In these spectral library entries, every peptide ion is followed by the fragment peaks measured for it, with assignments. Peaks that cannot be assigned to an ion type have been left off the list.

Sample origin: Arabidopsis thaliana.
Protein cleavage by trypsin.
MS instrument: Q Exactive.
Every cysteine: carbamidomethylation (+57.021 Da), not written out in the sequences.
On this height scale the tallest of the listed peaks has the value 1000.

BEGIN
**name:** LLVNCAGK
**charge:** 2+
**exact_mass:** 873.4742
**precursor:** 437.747
Product m/z    rel. int.      ion
129.103        103            y1-H2O
130.087        32             y1-NH3
147.114        41             y1
199.182        866            a2
204.136        107            y2
214.119        51             internal-VN
227.177        308            b2
275.082        52             internal-NC
275.172        143            y3
346.119        39             internal-NCA
374.151        113            internal-VNC
435.204        258            y4
445.187        32             internal-VNCA
532.217        39             y5-NH3
549.247        375            y5
648.316        1000           y6
761.401        241            y7
END
Confidence in the match: confident, 99%

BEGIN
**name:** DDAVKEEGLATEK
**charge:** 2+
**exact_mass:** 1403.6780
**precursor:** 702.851
Product m/z    rel. int.      ion
129.103        651            y1-H2O
130.087        155            y1-NH3
147.114        293            y1
228.172        48             internal-VK
231.063        413            b2
258.147        193            y2-H2O
274.105        157            a3
276.157        147            y2
302.100        1000           b3
377.206        200            y3
401.169        68             b4
448.242        144            y4
502.772        218            y9(2+)
587.825        88             y11(2+)
618.350        168            y6
640.298        48             b6-H2O
645.334        46             y12(2+)
693.838        52             precursor-H2O(2+)
694.344        72             precursor-NH3(2+)
729.374        51             y7-H2O
747.393        211            y7
858.424        141            y8-H2O
859.417        50             y8-NH3
876.434        430            y8
986.519        67             y9-H2O
1004.529       687            y9
END
Confidence in the match: confident, 99%